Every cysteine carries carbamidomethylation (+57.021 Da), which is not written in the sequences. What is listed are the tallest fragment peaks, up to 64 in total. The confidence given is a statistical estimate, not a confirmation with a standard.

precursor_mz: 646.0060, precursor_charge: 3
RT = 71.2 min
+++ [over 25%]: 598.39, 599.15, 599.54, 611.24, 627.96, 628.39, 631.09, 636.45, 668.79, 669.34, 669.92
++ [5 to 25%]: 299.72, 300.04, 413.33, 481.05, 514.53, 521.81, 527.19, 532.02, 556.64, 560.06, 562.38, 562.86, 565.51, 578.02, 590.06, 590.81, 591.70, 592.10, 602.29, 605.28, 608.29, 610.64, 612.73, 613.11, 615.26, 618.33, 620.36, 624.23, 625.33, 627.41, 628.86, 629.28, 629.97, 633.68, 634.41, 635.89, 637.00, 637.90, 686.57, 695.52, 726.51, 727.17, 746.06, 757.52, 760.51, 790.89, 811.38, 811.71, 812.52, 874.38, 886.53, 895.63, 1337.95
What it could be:
- [Gln->pyro-Glu]-QMLEEIRNDLLHNLSK, almost certain
Mods: cyclisation to pyroglutamate on the N-terminus
Precursor error: +4.0 ppm
Matched intensity: 20%
Backbone bonds with an ion: 8 of 15
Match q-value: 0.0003
Order not shown by the fragments: Q1-M2, E5-I6, N8-D9, H12-S15
Identified fragments: y5++ 299.72; y9++ 527.19; b9++ 556.64; y14+++ 565.51; y5+ 598.39; y10++ 605.28; y12++ 726.51; y13++ 790.89; b15-H2O++ 886.53; b15++ 895.63

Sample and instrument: The sample was sourced from Arabidopsis thaliana. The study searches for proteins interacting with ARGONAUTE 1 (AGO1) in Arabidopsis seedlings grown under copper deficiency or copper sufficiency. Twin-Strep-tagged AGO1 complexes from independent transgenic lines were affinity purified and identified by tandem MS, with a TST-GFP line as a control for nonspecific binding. Sample details: strain: Col-0; material: seedlings; time: 12 days growth; extract: Strep-Tactin affinity purification of TST-AGO1 complexes. The protease used was trypsin. Fragmentation: CID; instrument: Orbitrap Fusion. The fragment scans are low resolution (about ±0.5 m/z).